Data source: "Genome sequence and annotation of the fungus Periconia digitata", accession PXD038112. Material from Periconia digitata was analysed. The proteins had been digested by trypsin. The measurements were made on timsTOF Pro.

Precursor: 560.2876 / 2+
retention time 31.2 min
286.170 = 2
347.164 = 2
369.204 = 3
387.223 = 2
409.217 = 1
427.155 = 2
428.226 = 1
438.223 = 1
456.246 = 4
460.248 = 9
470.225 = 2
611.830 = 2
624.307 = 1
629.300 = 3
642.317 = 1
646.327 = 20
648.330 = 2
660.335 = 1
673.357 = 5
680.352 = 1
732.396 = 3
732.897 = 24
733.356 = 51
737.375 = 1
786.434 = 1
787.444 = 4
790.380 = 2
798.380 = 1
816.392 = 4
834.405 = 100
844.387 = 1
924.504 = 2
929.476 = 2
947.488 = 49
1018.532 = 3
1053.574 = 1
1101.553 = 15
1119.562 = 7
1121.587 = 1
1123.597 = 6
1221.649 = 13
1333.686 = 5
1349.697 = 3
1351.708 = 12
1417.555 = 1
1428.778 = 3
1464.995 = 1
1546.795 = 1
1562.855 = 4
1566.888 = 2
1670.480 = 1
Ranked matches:
#1 TAITSWLDGR (confidence 0.99)
PTMs: none; Molecular formula: C49H78N14O16; Calculated monoisotopic mass: 1118.5720 Da; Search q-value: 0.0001; Protein: Peptidyl-prolyl cis-trans isomerase (PDIGIT_LOCUS14967, A0A9W4XZ95); Position in protein: 148-157; Species: Periconia digitata; Measured neutral mass: 1118.561 Da; Specificity: one end was not made by the enzyme; Residues whose order the peaks leave open: D8-R10
Annotation: 286.170 [b3], 347.164 [y3], 369.204 [b4-H2O], 387.223 [b4], 456.246 [b5-H2O], 460.248 [y4], 629.300 [y5-NH3], 642.317 [b6-H2O], 646.327 [y5], 660.335 [b6], 733.356 [y6], 816.392 [y7-H2O], 834.405 [y7], 929.476 [y8-H2O], 947.488 [y8], 1018.532 [y9]